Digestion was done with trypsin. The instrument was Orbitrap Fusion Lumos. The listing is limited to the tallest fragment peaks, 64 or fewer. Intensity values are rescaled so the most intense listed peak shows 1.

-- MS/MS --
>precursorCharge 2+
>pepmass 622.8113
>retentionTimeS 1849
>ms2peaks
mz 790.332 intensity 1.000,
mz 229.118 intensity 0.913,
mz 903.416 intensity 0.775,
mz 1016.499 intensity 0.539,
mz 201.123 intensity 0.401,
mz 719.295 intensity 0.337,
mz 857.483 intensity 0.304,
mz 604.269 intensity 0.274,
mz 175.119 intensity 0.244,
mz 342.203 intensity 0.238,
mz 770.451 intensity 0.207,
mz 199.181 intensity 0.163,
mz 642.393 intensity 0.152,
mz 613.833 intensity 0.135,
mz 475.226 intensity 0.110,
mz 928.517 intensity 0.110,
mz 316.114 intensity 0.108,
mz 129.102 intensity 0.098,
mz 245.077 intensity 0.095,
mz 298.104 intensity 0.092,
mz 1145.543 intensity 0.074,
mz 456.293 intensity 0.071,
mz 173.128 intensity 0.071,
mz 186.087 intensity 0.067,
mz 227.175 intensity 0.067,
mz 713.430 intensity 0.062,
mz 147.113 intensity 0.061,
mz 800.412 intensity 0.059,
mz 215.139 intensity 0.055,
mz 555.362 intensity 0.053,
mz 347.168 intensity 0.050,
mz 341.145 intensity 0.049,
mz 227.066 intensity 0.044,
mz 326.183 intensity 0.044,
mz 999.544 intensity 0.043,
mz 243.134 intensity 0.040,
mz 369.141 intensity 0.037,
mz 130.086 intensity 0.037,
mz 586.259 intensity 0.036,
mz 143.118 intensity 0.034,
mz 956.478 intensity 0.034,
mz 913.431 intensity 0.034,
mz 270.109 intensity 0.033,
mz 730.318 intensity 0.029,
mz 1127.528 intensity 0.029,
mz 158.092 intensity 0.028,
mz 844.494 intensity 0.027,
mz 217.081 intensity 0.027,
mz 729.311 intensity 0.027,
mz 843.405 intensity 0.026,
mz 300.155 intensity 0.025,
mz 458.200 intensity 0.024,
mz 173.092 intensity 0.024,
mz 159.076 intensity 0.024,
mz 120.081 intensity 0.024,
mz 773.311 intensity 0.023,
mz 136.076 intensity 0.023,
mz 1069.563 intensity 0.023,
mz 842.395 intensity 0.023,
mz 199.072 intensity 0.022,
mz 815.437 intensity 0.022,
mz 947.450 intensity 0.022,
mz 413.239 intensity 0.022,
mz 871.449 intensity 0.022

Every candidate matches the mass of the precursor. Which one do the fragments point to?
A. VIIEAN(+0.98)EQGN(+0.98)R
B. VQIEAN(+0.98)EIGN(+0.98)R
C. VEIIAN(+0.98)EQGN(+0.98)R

Chosen: C (VEIIAN(+0.98)EQGN(+0.98)R).

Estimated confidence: 99%
Assignments: 790.332 y_7; 229.118 b_2; 903.416 y_8; 1016.499 y_9; 201.123 a_2; 719.295 y_6; 604.269 y_5; 175.119 y_1; 342.203 b_3; 199.181 int. II-CO; 475.226 y_4; 316.114 int. AN(+0.98)E; 245.077 int. N(+0.98)E; 298.104 int. AN(+0.98)E-H2O; 1145.543 y_10; 186.087 int. QG; 227.175 int. II; 215.139 int. EI-CO; 347.168 y_3; 227.066 int. N(+0.98)E-H2O; 243.134 int. EI; 586.259 y_5-H2O; 1127.528 y_10-H2O; 158.092 y_1-NH3; 217.081 int. N(+0.98)E-CO; 300.155 int. IAN(+0.98); 458.200 y_4-NH3; 773.311 y_7-NH3; 413.239 int. IIAN(+0.98)